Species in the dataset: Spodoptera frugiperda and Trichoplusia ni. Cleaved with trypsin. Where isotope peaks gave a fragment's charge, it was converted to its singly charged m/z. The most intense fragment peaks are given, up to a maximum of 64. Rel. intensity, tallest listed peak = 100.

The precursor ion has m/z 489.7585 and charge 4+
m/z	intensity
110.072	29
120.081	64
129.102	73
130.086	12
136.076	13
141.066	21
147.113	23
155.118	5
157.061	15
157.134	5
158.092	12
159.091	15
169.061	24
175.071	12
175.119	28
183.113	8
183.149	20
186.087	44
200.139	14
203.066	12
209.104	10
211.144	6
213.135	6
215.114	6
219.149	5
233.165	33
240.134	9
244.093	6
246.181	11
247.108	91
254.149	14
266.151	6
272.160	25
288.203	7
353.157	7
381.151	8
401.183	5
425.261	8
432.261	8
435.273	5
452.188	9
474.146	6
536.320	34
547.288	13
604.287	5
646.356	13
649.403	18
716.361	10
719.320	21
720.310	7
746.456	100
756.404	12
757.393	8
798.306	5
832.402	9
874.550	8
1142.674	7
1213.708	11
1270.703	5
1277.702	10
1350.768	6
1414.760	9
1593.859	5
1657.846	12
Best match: ANIGDAHAM(ox)GQKPITFIR
P(correct): 0.99
Next best: none
Monoisotopic mass: 1955.0047 Da | Mass error: +0.1 ppm | Intensity explained: 42% | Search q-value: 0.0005 | Observed mass: 1955.005 Da | Order not fixed by the main ion series: A1-N2, G4-A6, A8-Q11
Identified fragments: y1 = 175.119, y2 = 288.203, y3 = 435.273, y4 = 536.320, y5 = 649.403, y6 = 746.456, y7 = 874.550, y11 = 1277.702, y12 = 1414.760, y15 = 1657.846, b2 = 186.087, y10-CH4SO = 1142.674, y11-CH4SO = 1213.708, y12-CH4SO = 1350.768, y15-CH4SO = 1593.859, b2-NH3 = 169.061, a2 = 158.092, internal-GDA = 244.093, internal-GDAH = 381.151, immonium H = 110.072, immonium F = 120.081